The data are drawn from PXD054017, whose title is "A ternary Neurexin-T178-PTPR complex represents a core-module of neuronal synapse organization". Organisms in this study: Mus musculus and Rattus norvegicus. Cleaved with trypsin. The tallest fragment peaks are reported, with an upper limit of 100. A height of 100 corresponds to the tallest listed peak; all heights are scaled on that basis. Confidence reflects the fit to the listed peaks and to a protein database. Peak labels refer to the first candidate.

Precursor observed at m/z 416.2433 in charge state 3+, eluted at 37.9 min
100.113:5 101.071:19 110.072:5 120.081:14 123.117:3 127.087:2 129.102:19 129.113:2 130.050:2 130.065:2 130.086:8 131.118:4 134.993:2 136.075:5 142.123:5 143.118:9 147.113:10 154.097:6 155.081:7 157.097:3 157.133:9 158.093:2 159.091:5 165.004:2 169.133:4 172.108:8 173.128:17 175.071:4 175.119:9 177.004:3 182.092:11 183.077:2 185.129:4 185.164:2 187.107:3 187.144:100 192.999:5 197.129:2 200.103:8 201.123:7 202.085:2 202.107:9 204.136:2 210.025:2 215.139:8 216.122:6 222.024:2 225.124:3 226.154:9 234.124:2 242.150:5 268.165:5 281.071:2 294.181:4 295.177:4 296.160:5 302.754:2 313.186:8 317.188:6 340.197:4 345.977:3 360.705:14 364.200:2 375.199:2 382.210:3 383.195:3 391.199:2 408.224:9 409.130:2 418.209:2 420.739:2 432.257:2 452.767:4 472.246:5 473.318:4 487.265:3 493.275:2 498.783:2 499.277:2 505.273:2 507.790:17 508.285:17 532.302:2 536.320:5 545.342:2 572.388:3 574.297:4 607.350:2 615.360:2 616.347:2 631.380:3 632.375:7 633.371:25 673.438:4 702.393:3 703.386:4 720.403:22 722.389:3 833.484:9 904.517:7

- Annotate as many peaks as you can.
  y1 at 147.113, y2 at 294.181, y3 at 408.224, y4 at 536.320, y5 at 633.371, y5^2+ at 317.188, y6 at 720.403, y6^2+ at 360.705, y7 at 833.484, y8 at 904.517, y8^2+ at 452.767, b2 at 215.139, y1-H2O at 129.102, y1-NH3 at 130.086, y3-NH3 at 391.199, y5-NH3 at 616.347, y6-H2O at 702.393, y9-H2O^2+ at 507.790, y9-NH3^2+ at 508.285, b2-H2O at 197.129, a2 at 187.144, internal AI-CO at 157.133, internal QA-CO at 172.108, internal IS-CO at 173.128, internal AI at 185.129, internal QA at 200.103, internal IS at 201.123, internal PK at 226.154, internal LQ at 242.150, internal LQA at 313.186, internal PKN at 340.197, internal PKNF at 487.265, imm(Q) at 101.071, imm(F) at 120.081

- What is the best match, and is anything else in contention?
  TLQAISPKNFK
Certainty: 99%

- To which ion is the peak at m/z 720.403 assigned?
  m/z 720.403: y6, the last 6 residues (SPKNFK), charge 1+.

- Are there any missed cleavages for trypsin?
  Count: 1. Location: after K8.

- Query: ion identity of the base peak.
  What appears at m/z 187.144 is a2, namely the first 2 residues (TL), charge 1+, minus CO.